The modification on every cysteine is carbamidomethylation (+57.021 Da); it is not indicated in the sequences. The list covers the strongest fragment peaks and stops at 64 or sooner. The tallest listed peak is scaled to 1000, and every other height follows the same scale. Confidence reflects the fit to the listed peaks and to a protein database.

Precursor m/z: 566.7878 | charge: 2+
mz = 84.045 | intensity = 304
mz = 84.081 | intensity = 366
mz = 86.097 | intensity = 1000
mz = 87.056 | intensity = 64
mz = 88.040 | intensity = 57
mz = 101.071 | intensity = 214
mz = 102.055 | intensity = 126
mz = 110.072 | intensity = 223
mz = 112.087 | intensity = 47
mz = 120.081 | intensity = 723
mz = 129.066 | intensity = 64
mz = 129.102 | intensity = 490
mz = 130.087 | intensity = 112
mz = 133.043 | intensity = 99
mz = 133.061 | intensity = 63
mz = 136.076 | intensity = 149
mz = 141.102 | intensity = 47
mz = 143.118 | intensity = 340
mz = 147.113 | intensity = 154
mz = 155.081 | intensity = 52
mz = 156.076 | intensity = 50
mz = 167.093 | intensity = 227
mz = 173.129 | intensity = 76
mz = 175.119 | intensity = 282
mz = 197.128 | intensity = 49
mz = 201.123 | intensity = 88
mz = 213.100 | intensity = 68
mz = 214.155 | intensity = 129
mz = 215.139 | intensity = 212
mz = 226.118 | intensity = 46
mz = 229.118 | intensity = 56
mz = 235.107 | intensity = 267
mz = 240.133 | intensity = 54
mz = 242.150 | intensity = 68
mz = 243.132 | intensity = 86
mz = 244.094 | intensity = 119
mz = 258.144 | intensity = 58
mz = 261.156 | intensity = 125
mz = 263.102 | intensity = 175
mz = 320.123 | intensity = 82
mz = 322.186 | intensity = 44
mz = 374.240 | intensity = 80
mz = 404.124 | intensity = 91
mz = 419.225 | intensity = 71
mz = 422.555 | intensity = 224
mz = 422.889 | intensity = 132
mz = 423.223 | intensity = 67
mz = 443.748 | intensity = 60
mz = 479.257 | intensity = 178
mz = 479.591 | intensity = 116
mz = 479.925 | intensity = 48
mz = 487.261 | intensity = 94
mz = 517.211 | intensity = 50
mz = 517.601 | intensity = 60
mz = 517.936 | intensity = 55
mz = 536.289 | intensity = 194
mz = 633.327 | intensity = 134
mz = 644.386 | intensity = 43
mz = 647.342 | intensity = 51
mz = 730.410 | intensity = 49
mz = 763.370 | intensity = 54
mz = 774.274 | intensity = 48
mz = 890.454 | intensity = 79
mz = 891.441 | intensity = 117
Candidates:
1) LECQDIINK - very strong, 99%
Formula: C47H81N13O17S
What each peak is: y1 +K at 147.11; y2 +N at 261.16; y3 +I at 374.24; y6 +QDI at 730.41; b2 +LE at 243.13; y1-H2O at 129.10; y1-NH3 at 130.09; a2 at 215.14; internal CQD at 404.12; internal CQDI at 517.21; imm(E-H2O) at 84.05; imm(K-NH3) at 84.08; imm(L/I) at 86.10; imm(N) at 87.06; imm(D) at 88.04; imm(Q) at 101.07; imm(E) at 102.06; imm(C(cam)) at 133.04

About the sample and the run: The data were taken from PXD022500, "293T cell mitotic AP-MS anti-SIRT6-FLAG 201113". The biological source of the sample is Homo sapiens. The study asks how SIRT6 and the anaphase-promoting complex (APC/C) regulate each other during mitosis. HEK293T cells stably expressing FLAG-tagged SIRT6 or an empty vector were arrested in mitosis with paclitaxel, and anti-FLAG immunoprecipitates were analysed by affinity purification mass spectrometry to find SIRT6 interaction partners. Protease for the digest: trypsin. These are HCD spectra acquired on Q Exactive HF.